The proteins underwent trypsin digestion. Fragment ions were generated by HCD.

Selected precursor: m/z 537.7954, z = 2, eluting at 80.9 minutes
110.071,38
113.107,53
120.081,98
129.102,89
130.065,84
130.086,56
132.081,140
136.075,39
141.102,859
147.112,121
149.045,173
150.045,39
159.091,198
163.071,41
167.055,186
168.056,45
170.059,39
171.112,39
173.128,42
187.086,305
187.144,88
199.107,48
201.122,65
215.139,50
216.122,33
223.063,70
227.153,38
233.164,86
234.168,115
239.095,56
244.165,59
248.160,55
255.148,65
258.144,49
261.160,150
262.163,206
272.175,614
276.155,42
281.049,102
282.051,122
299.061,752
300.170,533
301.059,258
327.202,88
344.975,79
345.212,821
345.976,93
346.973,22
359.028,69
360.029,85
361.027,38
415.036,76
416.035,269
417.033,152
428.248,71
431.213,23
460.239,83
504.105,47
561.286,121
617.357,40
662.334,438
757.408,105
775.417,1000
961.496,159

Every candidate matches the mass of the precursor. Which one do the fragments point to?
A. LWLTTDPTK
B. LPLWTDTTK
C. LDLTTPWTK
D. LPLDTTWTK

Selected: A, LWLTTDPTK. Matched b and y fragment ions: 9 for A, 3 for B, 3 for C and 3 for D.

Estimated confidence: 0.99
Peak identities:
* 147.112 = y1
* 248.160 = y2
* 345.212 = y3
* 460.239 = y4
* 561.286 = y5
* 662.334 = y6
* 775.417 = y7
* 961.496 = y8
* 300.170 = b2
* 129.102 = y1-H2O
* 130.086 = y1-NH3
* 327.202 = y3-H2O
* 757.408 = y7-H2O
* 272.175 = a2
* 171.112 = PT-CO internal
* 187.144 = LT-CO internal
* 199.107 = PT internal
* 215.139 = LT internal
* 431.213 = LTTD internal
* 159.091 = Imm-W